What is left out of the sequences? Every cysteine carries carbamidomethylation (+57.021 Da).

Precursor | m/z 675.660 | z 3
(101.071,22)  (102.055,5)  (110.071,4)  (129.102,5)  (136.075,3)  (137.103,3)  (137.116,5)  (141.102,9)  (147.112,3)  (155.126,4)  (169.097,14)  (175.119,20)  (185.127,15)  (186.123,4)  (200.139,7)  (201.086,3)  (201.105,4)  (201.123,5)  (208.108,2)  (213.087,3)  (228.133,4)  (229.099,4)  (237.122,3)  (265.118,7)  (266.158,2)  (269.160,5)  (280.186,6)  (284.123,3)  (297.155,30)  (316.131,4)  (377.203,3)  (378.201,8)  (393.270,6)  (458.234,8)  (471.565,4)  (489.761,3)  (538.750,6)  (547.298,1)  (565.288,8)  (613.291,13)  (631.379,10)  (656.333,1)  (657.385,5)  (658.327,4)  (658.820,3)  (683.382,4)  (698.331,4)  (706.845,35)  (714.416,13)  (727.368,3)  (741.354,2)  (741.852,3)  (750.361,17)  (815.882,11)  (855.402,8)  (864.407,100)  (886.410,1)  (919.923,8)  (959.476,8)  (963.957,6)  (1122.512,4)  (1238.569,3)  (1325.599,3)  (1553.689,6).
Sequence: PAQPMSPGEATQSGARPADR with an M+1 precursor (fairly confident, 90%)
Mods: none | Molecular formula: C82H134N28O30S | Share of listed intensity explained: 63% | Bonds covered: 9 of 19 | Protein match: Myb-binding protein 1A (MYBBP1A, Q9BQG0) | Measured neutral mass: 2023.958 Da (M+1 peak) | Residues the ladder does not order: P7-E9, A10-R16, P17-D19
Fragment matches:
(101.071,22)[Imm-Q]  (102.055,5)[Imm-E]  (110.071,4)[none]  (129.102,5)[none]  (136.075,3)[none]  (137.103,3)[none]  (137.116,5)[none]  (141.102,9)[a2]  (147.112,3)[none]  (155.126,4)[none]  (169.097,14)[b2]  (175.119,20)[y1]  (185.127,15)[none]  (186.123,4)[none]  (200.139,7)[none]  (201.086,3)[internal-EA]  (201.105,4)[internal-PM-CO]  (201.123,5)[none]  (208.108,2)[none]  (213.087,3)[none]  (228.133,4)[none]  (229.099,4)[internal-PM]  (237.122,3)[none]  (265.118,7)[none]  (266.158,2)[none]  (269.160,5)[a3]  (280.186,6)[none]  (284.123,3)[internal-PGE]  (297.155,30)[b3]  (316.131,4)[internal-PMS]  (377.203,3)[none]  (378.201,8)[none]  (393.270,6)[none]  (458.234,8)[y4]  (471.565,4)[none]  (489.761,3)[none]  (538.750,6)[none]  (547.298,1)[none]  (565.288,8)[y11²⁺]  (613.291,13)[none]  (631.379,10)[none]  (656.333,1)[none]  (657.385,5)[none]  (658.327,4)[none]  (658.820,3)[none]  (683.382,4)[none]  (698.331,4)[y14-NH3²⁺]  (706.845,35)[y14²⁺]  (714.416,13)[none]  (727.368,3)[none]  (741.354,2)[y15-H2O²⁺]  (741.852,3)[y15-NH3²⁺]  (750.361,17)[y15²⁺]  (815.882,11)[y16²⁺]  (855.402,8)[y17-H2O²⁺]  (864.407,100)[y17²⁺]  (886.410,1)[none]  (919.923,8)[y18-NH3²⁺]  (959.476,8)[none]  (963.957,6)[y19²⁺]  (1122.512,4)[none]  (1238.569,3)[none]  (1325.599,3)[none]  (1553.689,6)[none].

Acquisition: Species: Homo sapiens. Sample details: strain: HEK293; material: cells; extract: total proteome; method: SILAC labelling; fraction: 05. Fragmentation was carried out by HCD.